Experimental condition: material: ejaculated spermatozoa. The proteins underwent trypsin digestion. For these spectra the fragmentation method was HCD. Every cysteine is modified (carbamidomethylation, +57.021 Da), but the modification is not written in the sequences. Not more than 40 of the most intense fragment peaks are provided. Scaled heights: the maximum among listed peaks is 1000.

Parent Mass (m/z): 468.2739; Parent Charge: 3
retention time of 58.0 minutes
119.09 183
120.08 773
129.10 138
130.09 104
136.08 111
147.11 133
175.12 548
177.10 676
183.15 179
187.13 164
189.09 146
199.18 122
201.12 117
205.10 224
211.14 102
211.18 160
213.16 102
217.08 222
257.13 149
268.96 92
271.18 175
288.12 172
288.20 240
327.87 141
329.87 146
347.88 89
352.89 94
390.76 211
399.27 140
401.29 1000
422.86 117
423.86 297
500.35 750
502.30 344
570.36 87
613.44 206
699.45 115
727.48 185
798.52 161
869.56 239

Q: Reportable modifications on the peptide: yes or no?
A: No modification to report.

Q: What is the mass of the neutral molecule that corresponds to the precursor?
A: 1401.800 Da = 3 × (m/z − 1.00728).

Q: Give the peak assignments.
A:
mz,ion
120.08,immonium F
175.12,y1+
177.10,a2+
189.09,SE-CO internal
201.12,IS internal
205.10,b2+
213.16,LV internal
217.08,SE internal
257.13,AAN internal
271.18,y2-NH3+
288.12,SEA internal
288.20,y2+
401.29,y3+
500.35,y4+
613.44,y5+
727.48,y6+
798.52,y7+
869.56,y8+

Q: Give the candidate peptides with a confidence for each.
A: GFISEAANLVLLR (prob. 99%)